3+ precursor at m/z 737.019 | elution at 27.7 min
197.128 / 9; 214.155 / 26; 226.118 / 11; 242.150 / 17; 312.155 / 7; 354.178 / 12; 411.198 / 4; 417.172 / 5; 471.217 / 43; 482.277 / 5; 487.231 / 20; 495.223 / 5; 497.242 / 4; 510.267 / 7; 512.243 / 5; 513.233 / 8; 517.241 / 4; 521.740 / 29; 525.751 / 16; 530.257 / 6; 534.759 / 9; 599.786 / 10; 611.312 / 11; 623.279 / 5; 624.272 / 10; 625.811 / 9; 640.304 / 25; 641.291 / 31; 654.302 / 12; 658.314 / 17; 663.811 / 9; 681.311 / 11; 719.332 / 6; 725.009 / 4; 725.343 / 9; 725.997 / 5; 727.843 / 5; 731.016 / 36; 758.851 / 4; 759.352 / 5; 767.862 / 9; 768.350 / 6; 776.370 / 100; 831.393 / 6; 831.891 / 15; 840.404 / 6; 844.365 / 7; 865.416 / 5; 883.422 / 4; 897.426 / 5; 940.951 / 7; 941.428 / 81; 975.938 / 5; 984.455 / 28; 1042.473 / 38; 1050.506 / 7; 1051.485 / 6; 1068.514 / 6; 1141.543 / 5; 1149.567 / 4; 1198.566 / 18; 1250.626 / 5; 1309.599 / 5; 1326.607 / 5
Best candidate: QLSSNQPQQGVTPYGHPSHF
ID confidence: 0.99
Close rivals: none close
Mods: none
Calculated mass: 2208.0348 Da
Residues the ladder does not order: Q1-L2, P13-Y14, G15-H16, P17-F20
Peak assignments: {"y14^2+": 776.370, "y8": 941.428, "y8^2+": 471.217, "y9": 1042.473, "parent-18^3+": 731.016, "b6-17": 641.291, "y9^2+": 521.740, "y18^2+": 984.455, "a2": 214.155, "b6-18": 640.304, "y4": 487.231, "y11": 1198.566, "b2": 242.150, "b6": 658.314, "y15-17^2+": 831.891, "QPQ internal": 354.178, "QP internal": 226.118, "PQQGVT internal": 611.312, "y6": 681.311, "y11^2+": 599.786, "y14-17^2+": 767.862, "y12^2+": 663.811, "b5-17": 513.233, "b10-18": 1050.506, "b3-17": 312.155, "PQQGV internal": 510.267, "b5": 530.257, "y15^2+": 840.404, "y13-17^2+": 719.332, "y15-18^2+": 831.393, "b10-17": 1051.485, "b10": 1068.514, "y12-17": 1309.599, "b8-18": 865.416, "SSNQ internal": 417.172, "y10": 1141.543, "y16^2+": 897.426, "b5-18": 512.243, "y18-17^2+": 975.938, "y13^2+": 727.843, "b11-18": 1149.567, "b8": 883.422, "PQQG internal": 411.198}

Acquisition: Recorded for this sample: run type: standard. The fragmentation method was HCD. The sample consists of synthetic peptides.